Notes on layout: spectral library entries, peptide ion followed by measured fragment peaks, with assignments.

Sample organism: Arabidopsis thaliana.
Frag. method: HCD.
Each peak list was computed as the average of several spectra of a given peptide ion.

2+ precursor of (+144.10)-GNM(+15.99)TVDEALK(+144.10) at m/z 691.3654
1. 145.108[0.196] <intact tag>
2. 174.135[0.114] <a1>
3. 188.150[0.046]
4. 202.130[0.174] <b1>
5. 216.147[0.098]
6. 228.182[0.056]
7. 245.077[0.067] <int(DE)>
8. 246.193[0.068]
9. 271.153[0.037]
10. 288.179[0.162] <a2>
11. 291.215[1.000] <y1>
12. 301.201[0.028]
13. 315.214[0.080]
14. 316.114[0.055] <int(DEA)>
15. 316.174[0.258] <b2>
16. 317.162[0.028]
17. 371.216[0.052]
18. 386.254[0.073]
19. 399.211[0.267] <b3-CH4SO>
20. 404.299[0.406] <y2>
21. 417.224[0.033]
22. 445.758[0.342]
23. 456.234[0.075]
24. 461.321[0.089]
25. 463.210[0.072] <b3>
26. 475.337[0.240] <y3>
27. 482.249[0.237]
28. 520.231[0.024]
29. 546.246[0.067] <b4-H2O>
30. 581.314[0.051]
31. 586.369[0.126] <y4-H2O>
32. 599.325[0.044] <b5-CH4SO>
33. 604.379[0.234] <y4>
34. 659.367[0.090] <p-CH4SO++>
35. 697.331[0.028]
36. 714.355[0.221] <b6-CH4SO>
37. 719.407[0.160] <y5>
38. 778.352[0.055] <b6>
39. 818.474[0.130] <y6>
40. 843.399[0.096] <b7-CH4SO>
41. 907.395[0.030] <b7>
42. 914.433[0.051] <b8-CH4SO>
43. 919.523[0.053] <y7>
44. 1002.562[0.031] <y8-CH4SO>
45. 1003.562[0.034] <y8-CH4SO isotope>
46. 1173.627[0.090]
Confidence: 0.99